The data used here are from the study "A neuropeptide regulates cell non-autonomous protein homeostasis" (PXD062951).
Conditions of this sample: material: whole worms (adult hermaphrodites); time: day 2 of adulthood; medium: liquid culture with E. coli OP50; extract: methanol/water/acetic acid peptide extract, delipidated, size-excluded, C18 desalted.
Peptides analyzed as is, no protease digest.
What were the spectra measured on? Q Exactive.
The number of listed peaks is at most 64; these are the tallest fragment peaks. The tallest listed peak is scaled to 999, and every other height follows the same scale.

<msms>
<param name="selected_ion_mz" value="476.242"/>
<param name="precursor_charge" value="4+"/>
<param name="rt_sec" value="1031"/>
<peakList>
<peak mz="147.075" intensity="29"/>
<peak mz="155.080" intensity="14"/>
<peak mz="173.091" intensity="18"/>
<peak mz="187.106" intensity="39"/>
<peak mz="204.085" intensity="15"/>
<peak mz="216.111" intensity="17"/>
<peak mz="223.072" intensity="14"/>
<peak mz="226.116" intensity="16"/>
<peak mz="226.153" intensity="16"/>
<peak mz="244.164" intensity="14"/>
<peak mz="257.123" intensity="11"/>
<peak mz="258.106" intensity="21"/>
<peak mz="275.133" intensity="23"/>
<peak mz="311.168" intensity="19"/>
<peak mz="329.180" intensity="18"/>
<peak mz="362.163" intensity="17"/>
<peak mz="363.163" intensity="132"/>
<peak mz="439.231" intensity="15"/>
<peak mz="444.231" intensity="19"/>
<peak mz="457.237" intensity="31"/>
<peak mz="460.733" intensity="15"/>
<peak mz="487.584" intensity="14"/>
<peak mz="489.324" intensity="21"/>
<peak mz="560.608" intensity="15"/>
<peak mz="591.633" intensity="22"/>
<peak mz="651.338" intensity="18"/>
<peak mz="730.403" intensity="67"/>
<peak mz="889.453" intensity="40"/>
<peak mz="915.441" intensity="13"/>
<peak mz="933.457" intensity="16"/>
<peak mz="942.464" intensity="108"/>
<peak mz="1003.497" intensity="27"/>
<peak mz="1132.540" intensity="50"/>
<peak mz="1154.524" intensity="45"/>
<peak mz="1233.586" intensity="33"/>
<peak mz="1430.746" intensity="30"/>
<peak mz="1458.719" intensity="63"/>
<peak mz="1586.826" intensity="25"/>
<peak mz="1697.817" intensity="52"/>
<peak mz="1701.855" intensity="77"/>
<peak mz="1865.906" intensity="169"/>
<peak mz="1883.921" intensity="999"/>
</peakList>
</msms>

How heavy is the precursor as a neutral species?
From (m/z − 1.00728) × 4 we get 1900.939 Da.

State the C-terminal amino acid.
A, that is, alanine.

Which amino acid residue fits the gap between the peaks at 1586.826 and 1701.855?
Between the peaks lies a gap of 115.029, matching aspartate (D), for which the residue mass is 115.027.

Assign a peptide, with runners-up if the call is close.
* EADKPKTESADSEKKAPA [99%]

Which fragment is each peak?
173.091 → a2
187.106 → y2
591.633 → y17+++
651.338 → b6-H2O
730.403 → y7
1003.497 → y10
1132.540 → y11
1154.524 → b11-H2O
1233.586 → y12
1586.826 → y15
1697.817 → b16-H2O
1701.855 → y16